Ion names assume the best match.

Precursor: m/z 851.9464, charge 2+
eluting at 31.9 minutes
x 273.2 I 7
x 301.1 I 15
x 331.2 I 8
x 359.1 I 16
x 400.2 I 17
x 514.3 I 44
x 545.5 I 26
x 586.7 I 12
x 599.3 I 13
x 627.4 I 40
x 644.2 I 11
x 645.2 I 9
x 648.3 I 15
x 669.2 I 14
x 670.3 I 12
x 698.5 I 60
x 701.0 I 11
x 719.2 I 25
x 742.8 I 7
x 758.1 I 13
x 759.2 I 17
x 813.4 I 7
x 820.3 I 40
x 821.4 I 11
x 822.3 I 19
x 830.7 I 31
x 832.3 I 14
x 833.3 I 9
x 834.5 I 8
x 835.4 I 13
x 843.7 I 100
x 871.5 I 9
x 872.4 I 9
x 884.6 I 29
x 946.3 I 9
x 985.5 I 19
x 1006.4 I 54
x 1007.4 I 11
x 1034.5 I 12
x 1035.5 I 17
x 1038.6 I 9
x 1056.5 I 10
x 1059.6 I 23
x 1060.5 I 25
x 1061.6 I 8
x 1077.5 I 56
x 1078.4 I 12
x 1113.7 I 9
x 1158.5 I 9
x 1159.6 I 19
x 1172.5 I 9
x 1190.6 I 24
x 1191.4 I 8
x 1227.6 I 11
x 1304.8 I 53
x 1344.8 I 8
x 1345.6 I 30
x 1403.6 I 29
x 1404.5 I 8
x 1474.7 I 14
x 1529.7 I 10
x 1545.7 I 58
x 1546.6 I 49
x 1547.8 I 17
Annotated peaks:
669.2  y7
832.3  y8 +Y
1059.6  y10 +NL
1158.5  y11 +V
1344.8  y12 +W
359.1  b1 +(tmt)-E
545.5  b2 +W
644.2  b3 +V
871.5  b5 +NL
1034.5  b6 +Y
701.0  b10^2
331.2  a1
833.3  y8 iso1
Best match: (tmt)-EWVNLYHSAAAGR (99%)
Mods: a TMT 6/10/11-plex tag on the N-terminus
Formula: C74[13C]4H116N21[15N]O21
Intensity explained: 13%
Source protein: CCR4-NOT transcription complex subunit 1 (CNOT1, A5YKK6)
Position in protein: 1858-1870
Organism: Homo sapiens

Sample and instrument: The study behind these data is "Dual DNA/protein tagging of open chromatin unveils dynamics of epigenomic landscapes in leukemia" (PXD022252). This one is from Homo sapiens. Sample details: material: nuclear lysate; extract: streptavidin enrichment of biotin-tagged chromatin proteins. Proteolysis: trypsin. Setup: LTQ Orbitrap, CID. Low-resolution MS/MS; allow 0.5 m/z on fragment masses.